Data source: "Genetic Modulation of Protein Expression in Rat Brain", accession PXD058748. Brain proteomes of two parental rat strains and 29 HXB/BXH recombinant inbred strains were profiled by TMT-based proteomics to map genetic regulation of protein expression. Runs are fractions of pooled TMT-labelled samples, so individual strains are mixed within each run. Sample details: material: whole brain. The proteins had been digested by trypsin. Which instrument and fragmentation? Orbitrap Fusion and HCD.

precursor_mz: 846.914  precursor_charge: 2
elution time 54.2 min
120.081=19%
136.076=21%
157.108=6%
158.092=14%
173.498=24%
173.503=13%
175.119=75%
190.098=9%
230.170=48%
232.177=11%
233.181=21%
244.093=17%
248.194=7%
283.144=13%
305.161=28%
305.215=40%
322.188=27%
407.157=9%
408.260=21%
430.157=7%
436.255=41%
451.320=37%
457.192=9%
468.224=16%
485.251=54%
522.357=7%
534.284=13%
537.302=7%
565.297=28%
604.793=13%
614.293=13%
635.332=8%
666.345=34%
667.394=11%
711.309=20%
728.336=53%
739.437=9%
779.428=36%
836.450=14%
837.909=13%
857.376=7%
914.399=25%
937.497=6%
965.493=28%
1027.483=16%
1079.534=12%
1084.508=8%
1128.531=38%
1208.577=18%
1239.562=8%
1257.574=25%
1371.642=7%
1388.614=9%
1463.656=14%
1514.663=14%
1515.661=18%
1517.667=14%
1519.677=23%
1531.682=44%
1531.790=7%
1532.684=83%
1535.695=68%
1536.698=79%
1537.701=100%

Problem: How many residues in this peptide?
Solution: 11 residues in total.

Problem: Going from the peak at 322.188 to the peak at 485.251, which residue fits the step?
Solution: That is a gap of 163.063, so it matches tyrosine (Y) (residue mass 163.063).

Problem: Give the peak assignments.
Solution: {"120.081": "Imm-F", "136.076": "Imm-Y", "157.108": "y1-H2O", "158.092": "y1-NH3", "175.119": "y1", "244.093": "int(EN)", "305.161": "y2-NH3", "305.215": "cleaved tag", "322.188": "y2", "407.157": "int(NEY)", "408.260": "a1", "430.157": "int(GENE)", "436.255": "b1", "468.224": "y3-NH3", "485.251": "y3", "537.302": "a2", "565.297": "b2", "614.293": "y4", "666.345": "b3", "711.309": "y5-NH3", "728.336": "y5", "779.428": "b4", "836.450": "b5", "837.909": "parent-H2O++", "857.376": "y6", "914.399": "y7", "937.497": "a6", "965.493": "b6", "1027.483": "y8", "1079.534": "b7", "1128.531": "y9", "1208.577": "b8", "1239.562": "y10-H2O", "1257.574": "y10", "1371.642": "b9"}

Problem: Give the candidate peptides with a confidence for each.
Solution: [TMTpro]-METLGENEYFR, 99%

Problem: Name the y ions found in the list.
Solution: y1, y2, y3, y4, y5, y6, y7, y8, y9 and y10.